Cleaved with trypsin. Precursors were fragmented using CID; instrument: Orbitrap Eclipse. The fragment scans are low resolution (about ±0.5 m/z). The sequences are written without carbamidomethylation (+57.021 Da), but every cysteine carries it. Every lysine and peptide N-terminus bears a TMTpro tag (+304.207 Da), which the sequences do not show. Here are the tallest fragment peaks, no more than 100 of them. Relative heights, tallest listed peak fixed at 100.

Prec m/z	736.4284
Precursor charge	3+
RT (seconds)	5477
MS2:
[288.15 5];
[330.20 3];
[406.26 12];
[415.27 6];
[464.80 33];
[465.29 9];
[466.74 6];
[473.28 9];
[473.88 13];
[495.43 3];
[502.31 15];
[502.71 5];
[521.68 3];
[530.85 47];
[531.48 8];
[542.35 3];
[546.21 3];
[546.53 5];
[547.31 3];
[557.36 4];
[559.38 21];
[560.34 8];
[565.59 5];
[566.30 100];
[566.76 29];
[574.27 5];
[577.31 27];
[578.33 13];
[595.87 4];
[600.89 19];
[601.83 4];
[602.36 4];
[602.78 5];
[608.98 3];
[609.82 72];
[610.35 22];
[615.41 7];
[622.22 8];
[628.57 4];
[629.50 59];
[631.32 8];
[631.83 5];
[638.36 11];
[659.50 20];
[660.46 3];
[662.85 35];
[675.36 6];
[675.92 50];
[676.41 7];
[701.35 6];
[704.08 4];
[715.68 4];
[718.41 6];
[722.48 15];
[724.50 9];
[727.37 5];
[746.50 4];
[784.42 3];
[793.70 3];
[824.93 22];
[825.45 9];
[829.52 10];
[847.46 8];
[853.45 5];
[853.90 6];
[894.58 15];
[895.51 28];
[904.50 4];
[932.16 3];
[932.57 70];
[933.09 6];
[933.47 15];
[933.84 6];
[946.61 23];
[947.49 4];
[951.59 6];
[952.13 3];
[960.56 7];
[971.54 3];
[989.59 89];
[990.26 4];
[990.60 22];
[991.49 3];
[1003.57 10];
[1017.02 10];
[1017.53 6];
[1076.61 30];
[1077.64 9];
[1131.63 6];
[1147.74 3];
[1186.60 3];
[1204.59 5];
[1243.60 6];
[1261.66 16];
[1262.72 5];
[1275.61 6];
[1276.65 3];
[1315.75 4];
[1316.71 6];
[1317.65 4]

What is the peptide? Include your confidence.
1) QLISTVGGASGPLYGTLLR: 0.98

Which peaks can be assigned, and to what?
[(566.30, "b9++"), (989.59, "y9+"), (609.82, "b10++"), (932.57, "y8+"), (629.50, "b11-H2O++"), (530.85, "b8++"), (1076.61, "y10+"), (946.61, "b6+"), (824.93, "b14++"), (559.38, "y5+"), (659.50, "b3+"), (600.89, "b10-H2O++"), (1261.66, "y13+"), (502.31, "y4+"), (722.48, "y6+"), (473.88, "b6++"), (638.36, "b11++"), (1003.57, "b7+"), (1017.02, "b18++"), (829.52, "b5-H2O+"), (1077.64, "y10+ iso1"), (847.46, "b5+"), (560.34, "y5+ iso1"), (960.56, "b17++"), (1131.63, "b9+"), (853.45, "b15++"), (1262.72, "y13+ iso1"), (1204.59, "y12+"), (288.15, "y2+"), (947.49, "b6+ iso1"), (746.50, "b4+"), (495.43, "y9++"), (1147.74, "y11+"), (660.46, "b3+ iso1"), (542.35, "y5-NH3+")]

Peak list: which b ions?
b3, b4, b5, b6, b7, b8, b9, b10, b11, b14, b15, b17 and b18.

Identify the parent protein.
Phosphoenolpyruvate-dihydroxyacetone phosphotransferase, ADP-binding subunit DhaL (KY5_0812, A0A291Q251), residues 70 to 88.